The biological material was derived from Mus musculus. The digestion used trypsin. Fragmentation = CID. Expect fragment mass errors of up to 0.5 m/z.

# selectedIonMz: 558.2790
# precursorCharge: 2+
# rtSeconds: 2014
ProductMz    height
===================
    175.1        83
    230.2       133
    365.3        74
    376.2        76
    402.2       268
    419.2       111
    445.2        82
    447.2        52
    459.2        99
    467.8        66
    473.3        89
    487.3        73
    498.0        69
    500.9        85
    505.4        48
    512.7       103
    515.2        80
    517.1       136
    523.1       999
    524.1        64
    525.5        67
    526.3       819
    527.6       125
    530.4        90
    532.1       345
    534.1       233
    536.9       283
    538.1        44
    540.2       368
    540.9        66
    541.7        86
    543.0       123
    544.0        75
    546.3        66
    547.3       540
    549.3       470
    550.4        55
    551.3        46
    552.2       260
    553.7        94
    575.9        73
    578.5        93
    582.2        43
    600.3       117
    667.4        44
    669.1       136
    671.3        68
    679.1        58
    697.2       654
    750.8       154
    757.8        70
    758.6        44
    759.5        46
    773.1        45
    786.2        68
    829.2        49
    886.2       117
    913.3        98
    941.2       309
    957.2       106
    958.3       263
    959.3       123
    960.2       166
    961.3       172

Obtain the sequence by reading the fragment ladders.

A precursor at m/z 558.2790 with charge 2+ means a neutral mass of 1114.543 Da.

From a start of water plus a proton (19.018), the y ions read from the C-terminal end:
y1 175.1: +156.1 = R
y? 582.2: +407.1 = a gap of unknown composition
y? 669.1: +86.9 = S
y? 829.2: +160.1 = C(+57.02)
What is left from the last y ion to MH+: 286.4 = G with the terminal +229.16

b-ion ladder, read starting at the N-terminus, from a single proton (1.007):
b2 447.2: +446.2 = a gap (could be C(+57.02) + G, after taking off the terminal +229.16, in either order)
b3 534.1: +86.9 = S
b4 697.2: +163.1 = Y
b6 941.2: +244.0 = a gap (could be D + E, or F + P, or L/I + M, or M(+15.99) + P, in either order)
From: last b ion; to: whole peptide (MH+ - H2O); difference: 156.3 = R

These steps get as far as [TMT6plex]-GC[Carbamidomethyl]SY{244.0}R, leaving the gaps open.

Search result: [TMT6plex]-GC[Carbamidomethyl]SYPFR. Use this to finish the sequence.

The gap of 244.0 is PF, calculated 244.121.
The whole peptide comes to 1114.543 Da, against 1114.543 measured.

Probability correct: 0.95
Peak identities: y1+ = 175.1, y4+ = 582.2, y5+ = 669.1, y6+ = 829.2, b2+ = 447.2, b3+ = 534.1, b4+ = 697.2, b6+ = 941.2, b3-NH3+ = 517.1, b4-H2O+ = 679.1, a6+ = 913.3, y3+ or a2+ = 419.2, parent-H2O++ = 549.3